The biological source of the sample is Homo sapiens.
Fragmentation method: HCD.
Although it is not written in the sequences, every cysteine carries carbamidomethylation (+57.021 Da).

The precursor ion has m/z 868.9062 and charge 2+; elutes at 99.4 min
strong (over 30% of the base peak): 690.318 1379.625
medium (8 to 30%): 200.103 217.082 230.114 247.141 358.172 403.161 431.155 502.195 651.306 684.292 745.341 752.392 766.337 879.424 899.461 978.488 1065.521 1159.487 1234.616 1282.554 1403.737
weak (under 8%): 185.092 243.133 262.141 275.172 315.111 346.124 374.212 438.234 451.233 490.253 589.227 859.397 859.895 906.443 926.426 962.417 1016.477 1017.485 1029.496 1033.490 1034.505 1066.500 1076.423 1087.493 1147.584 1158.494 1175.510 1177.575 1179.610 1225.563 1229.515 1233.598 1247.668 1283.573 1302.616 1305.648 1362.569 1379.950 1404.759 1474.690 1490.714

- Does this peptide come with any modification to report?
  Yes. Present: deamidation on Q15.

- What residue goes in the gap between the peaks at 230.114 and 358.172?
  A difference of 128.058 is observed; it matches glutamine (Q), residue mass 128.059.

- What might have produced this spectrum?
  SAAQPGCSVLDEAFQ(+0.98)R
P(correct): 99%

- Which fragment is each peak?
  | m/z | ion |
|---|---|
| 200.103 | int(AQ) |
| 230.114 | b3 |
| 315.111 | int(PGC) |
| 358.172 | b4 |
| 451.233 | y3 |
| 651.306 | y5 |
| 690.318 | y12++ |
| 745.341 | y13-H2O++ |
| 766.337 | y6 |
| 859.895 | prec-H2O++ |
| 879.424 | y7 |
| 978.488 | y8 |
| 1065.521 | y9 |
| 1225.563 | y10 |
| 1379.625 | y12 |

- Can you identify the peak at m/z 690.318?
  The signal at m/z 690.318 is annotated y12++: the last 12 residues (PGCSVLDEAFQR), charge 2+.

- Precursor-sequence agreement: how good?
  m/z (calc) = 868.8991; error = +8.2 ppm.